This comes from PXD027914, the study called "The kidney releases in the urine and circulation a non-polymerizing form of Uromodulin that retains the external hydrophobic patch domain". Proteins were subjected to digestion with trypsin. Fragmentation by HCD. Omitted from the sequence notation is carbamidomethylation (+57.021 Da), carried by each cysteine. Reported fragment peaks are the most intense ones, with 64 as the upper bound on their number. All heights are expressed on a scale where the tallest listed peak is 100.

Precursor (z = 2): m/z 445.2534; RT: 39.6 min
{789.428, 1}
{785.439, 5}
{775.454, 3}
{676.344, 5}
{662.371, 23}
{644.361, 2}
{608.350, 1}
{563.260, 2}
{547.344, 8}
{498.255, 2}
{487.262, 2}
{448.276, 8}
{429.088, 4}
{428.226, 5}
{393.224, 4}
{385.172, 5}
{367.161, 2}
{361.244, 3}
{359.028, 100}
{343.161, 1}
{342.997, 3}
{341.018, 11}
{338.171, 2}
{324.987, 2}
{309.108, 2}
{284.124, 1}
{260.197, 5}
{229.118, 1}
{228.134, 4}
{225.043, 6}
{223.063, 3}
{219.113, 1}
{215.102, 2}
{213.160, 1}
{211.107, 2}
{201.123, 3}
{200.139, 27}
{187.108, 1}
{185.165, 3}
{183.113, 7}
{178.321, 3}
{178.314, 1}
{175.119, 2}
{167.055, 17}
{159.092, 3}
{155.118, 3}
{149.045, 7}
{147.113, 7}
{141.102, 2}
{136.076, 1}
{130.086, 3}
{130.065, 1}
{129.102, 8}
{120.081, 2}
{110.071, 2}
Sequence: NLDVSTLK (high, 99%)
PTMs: none
Chemical formula: C38H68N10O14
Monoisotopic mass: 888.4916 Da
Error: +0.7 ppm
Bonds covered: 7 of 7
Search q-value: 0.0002
Precursor neutral mass: 888.492 Da
Explained peaks:
y1 147.11
y2 260.20
y3 361.24
y4 448.28
y5 547.34
y6 662.37
y7 775.45
b2 228.13
b3 343.16
y1-H2O 129.10
y1-NH3 130.09
y6-H2O 644.36
b2-NH3 211.11
a2 200.14